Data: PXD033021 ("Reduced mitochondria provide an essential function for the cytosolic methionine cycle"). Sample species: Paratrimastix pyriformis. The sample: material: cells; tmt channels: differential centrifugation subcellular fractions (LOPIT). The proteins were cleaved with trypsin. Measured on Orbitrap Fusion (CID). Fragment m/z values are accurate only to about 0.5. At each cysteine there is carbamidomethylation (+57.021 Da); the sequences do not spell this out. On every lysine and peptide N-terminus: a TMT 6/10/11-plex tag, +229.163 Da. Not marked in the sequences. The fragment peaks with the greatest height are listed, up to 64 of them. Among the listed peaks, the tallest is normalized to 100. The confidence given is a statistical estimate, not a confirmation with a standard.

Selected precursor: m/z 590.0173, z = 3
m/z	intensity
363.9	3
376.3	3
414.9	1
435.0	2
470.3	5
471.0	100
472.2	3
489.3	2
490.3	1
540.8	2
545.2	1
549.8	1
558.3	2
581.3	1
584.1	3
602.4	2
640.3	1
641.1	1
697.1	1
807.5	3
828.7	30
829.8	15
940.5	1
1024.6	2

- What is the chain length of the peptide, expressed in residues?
  Its length is 11 residues.

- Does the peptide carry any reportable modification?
  Negative.

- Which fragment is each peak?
  b6++ 471.0 | y5 828.7 | y5 M+1 829.8 | b4++ 363.9 | y1 376.3 | b5-H2O 807.5 | y3 602.4 | b6 940.5

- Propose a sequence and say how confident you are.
  * RNPEVDPELLK - 99%